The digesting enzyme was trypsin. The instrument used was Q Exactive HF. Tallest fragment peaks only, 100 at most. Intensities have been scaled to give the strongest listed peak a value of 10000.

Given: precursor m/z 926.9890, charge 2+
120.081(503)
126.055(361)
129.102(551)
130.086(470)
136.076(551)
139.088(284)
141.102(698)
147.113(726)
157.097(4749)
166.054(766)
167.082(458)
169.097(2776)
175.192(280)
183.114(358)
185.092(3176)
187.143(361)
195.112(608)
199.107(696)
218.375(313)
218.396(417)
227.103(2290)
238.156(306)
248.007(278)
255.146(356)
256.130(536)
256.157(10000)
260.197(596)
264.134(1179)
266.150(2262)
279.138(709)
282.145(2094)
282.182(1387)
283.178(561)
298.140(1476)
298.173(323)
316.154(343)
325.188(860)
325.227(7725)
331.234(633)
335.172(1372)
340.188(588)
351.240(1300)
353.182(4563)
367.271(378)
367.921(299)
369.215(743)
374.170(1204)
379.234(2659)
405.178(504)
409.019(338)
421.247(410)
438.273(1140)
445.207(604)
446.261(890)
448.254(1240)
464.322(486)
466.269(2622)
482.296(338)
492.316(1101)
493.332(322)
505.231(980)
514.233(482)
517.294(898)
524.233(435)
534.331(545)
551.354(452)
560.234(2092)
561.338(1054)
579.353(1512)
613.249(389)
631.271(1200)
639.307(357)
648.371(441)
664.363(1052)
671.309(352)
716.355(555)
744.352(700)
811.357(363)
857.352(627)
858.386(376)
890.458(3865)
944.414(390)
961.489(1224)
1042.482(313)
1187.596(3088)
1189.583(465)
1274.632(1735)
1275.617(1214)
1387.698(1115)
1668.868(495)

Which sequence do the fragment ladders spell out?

The precursor, m/z 926.9890 with charge state 2+, has neutral mass 1851.963 Da.

y-ion series, C-terminus onward, starting at 19.018 (water plus a proton):
y1 147.113: +128.095 = K
y2 260.197: +113.084 = L/I
y3 331.234: +71.037 = A
y4 446.261: +115.027 = D
y5 517.294: +71.033 = A
y6 664.363: +147.069 = F
y8 890.458: +226.095 = a gap that fits E + P (order open)
y9 961.489: +71.031 = A
y11 1187.596: +226.107 = a gap that fits E + P (order open)
y12 1274.632: +87.036 = S
y13 1387.698: +113.066 = L/I
y? 1668.868: +281.170 = an open gap
Interval from the last y ion to the full peptide (MH+): 184.10 = a gap that fits A + L/I, or P + S (order open)

The b ladder begins at 1.007 (a proton) and is read from the N-terminus:
b2 185.092: +184.085 = a gap that fits P + S (order open)
b3 282.145: +97.053 = P
b4 353.182: +71.037 = A
b5 466.269: +113.087 = L/I
b6 579.353: +113.084 = L/I

So far the sequence reads <gap 184.085>PALLS<gap 226.107>A<gap 226.095>FADALK, with masses in place of the unread parts. L stands for leucine or isoleucine, which have the same mass.

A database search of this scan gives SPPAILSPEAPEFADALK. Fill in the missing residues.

- SP: calculated 184.085, observed 184.085
- PE: calculated 226.095, observed 226.107
- PE: calculated 226.095, observed 226.095
The whole peptide comes to 1851.962 Da, against 1851.963 measured.

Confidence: 99%
Peak assignments: y1 = 147.113, y2 = 260.197, y3 = 331.234, y4 = 446.261, y5 = 517.294, y6 = 664.363, y8 = 890.458, y9 = 961.489, y11 = 1187.596, y12 = 1274.632, y13 = 1387.698, y16 = 1668.868, b2 = 185.092, b3 = 282.145, b4 = 353.182, b5 = 466.269, b6 = 579.353, y1-H2O = 129.102, y1-NH3 = 130.086, b2-H2O = 167.082, b3-H2O = 264.134, b4-H2O = 335.172, b5-H2O = 448.254, b6-H2O = 561.338, b7-H2O = 648.371, a2 = 157.097, a4 = 325.188, a5 = 438.273, a6 = 551.354, int PPA = 266.150, int PAI = 282.182, int PEA = 298.140, int PEF = 374.170, int PPAI = 379.234, int FADA = 405.178, int APEF = 445.207, int PAILS = 482.296, int PPAIL = 492.316, int PEAPE = 524.233, int PEFAD = 560.234, int PEFADA = 631.271, imm F = 120.081